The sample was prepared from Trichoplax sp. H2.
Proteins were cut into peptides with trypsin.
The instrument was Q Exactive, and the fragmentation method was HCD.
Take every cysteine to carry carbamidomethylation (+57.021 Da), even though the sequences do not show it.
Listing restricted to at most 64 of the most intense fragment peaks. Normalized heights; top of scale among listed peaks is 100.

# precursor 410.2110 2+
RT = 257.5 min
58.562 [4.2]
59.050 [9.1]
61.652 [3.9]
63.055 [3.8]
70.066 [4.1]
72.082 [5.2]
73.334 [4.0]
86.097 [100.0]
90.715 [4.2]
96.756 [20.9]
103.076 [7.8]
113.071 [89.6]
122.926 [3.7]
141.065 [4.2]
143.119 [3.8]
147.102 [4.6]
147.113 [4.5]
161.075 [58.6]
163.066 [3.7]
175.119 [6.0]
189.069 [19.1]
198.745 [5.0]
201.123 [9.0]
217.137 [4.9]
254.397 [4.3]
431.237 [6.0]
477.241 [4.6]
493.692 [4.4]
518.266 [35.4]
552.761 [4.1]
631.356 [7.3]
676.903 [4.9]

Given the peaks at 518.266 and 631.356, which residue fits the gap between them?
The gap is 113.090, which matches leucine or isoleucine (L/I), residue mass 113.084.

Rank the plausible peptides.
GMLSQQR (0.98)

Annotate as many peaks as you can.
Imm-L/I (86.097) | a_2 (161.075) | y_4 (518.266) | b_2 (189.069) | int. LS (201.123) | y_5 (631.356) | y_1 (175.119) | y_3 (431.237)

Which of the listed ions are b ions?
b2.

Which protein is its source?
Aminopeptidase (TRIADDRAFT_63531, B3RHX6, Trichoplax adhaerens), residues 586 to 592.

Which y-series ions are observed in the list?
y1, y3, y4 and y5.